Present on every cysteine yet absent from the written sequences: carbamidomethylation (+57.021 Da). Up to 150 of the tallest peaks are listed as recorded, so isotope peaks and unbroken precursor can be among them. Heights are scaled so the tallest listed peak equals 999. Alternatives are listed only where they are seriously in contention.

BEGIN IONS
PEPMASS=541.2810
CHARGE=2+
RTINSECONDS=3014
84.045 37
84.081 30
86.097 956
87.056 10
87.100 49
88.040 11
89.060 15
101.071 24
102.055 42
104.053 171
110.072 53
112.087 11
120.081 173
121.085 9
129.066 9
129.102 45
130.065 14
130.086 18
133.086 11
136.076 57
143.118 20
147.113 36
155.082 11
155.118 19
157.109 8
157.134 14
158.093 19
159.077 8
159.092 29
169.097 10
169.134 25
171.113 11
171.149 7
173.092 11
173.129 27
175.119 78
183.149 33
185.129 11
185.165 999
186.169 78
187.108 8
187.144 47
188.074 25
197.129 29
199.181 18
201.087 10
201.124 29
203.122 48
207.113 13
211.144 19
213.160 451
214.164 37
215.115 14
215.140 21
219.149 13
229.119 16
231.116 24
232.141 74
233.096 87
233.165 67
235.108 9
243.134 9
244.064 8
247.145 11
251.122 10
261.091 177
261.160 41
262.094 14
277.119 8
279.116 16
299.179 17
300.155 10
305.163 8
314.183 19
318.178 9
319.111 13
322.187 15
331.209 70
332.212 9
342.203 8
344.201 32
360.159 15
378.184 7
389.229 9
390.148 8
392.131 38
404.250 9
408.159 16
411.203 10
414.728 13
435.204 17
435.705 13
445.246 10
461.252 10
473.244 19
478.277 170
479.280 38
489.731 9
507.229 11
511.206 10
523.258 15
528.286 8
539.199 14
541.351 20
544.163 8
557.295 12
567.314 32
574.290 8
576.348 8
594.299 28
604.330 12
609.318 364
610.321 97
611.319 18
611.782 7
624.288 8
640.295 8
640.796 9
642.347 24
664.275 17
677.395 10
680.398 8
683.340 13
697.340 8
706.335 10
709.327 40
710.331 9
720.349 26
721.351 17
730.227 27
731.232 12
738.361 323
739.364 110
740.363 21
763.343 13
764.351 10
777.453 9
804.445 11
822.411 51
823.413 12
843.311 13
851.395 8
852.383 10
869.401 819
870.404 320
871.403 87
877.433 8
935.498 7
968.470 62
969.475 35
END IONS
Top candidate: LVMEMFVGR - 99%
Mods: none; Elemental formula: C48H80N12O12S2; Bond coverage: 8 of 8; Protein: GMP synthase [glutamine-hydrolyzing] (guaA, Q0KA43); Protein's organism: Cupriavidus necator
Explained peaks: a2 at 185.165 | L/I immonium at 86.097 | y7 at 869.401 | b2 at 213.160 | y5 at 609.318 | y6 at 738.361 | y7 M+1 at 870.404 | internal ME at 261.091 | F immonium at 120.081 | M immonium at 104.053 | y4 at 478.277 | y6 M+1 at 739.364 | y5 M+1 at 610.321 | internal ME-CO at 233.096 | y7 M+2 at 871.403 | a2 M+1 at 186.169 | y1 at 175.119 | y2 at 232.141 | y3 at 331.209 | y8 at 968.470 | L/I immonium M+1 at 87.100 | internal VM-CO at 203.122 | E immonium at 102.055 | internal MEM at 392.131 | y4 M+1 at 479.280 | b2 M+1 at 214.164 | E-H2O immonium at 84.045 | y8 M+1 at 969.475 | b3 at 344.201 | y6-H2O at 720.349 | internal VM at 231.116 | y6 M+2 at 740.363 | b4 at 473.244 | y1-NH3 at 158.093 | y3-NH3 at 314.183 | y5 M+2 at 611.319 | y7^2 at 435.204 | y6-H2O M+1 at 721.351 | internal MF at 279.116 | internal EMF at 408.159 | internal VME at 360.159 | internal ME M+1 at 262.094 | internal MEMF at 539.199 | y2-NH3 at 215.115 | y7^2 M+1 at 435.705 | internal FV-CO at 219.149 | internal FV at 247.145 | internal EMFV at 507.229 | R-NH3 immonium at 112.087 | y4-NH3 at 461.252 | a4 at 445.246 | internal MF-CO at 251.122 | F immonium M+1 at 121.085 | y3 M+1 at 332.212 | y7-H2O at 851.395 | y1-H2O at 157.109 | internal EMF-H2O at 390.148 | y5^2 at 305.163 | internal MFV at 378.184

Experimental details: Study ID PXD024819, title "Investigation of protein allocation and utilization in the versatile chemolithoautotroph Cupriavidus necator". Organism of origin: Cupriavidus necator H16. The digest was prepared with trypsin. Spectra from Q Exactive HF, fragmentation method HCD.